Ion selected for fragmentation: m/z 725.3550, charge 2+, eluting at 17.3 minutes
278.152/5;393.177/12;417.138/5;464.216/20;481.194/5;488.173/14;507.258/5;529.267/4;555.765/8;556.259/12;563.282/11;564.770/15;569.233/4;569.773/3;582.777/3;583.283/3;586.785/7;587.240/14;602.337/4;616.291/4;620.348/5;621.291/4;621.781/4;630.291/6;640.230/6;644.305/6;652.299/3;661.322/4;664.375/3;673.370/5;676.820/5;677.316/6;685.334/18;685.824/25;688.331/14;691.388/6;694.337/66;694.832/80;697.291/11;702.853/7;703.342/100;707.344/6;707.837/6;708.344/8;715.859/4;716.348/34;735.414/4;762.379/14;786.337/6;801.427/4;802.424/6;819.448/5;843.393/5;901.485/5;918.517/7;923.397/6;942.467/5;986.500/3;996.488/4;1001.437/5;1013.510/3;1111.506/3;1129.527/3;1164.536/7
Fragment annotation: no ion series assigned
ID: no peptide assigned
Observed mass: 1448.695 Da

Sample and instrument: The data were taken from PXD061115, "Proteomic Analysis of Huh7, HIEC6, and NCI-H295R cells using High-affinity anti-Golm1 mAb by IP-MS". The sample was sourced from Homo sapiens. The protease here was trypsin. Spectra from Bruker Daltonics timsTOF series.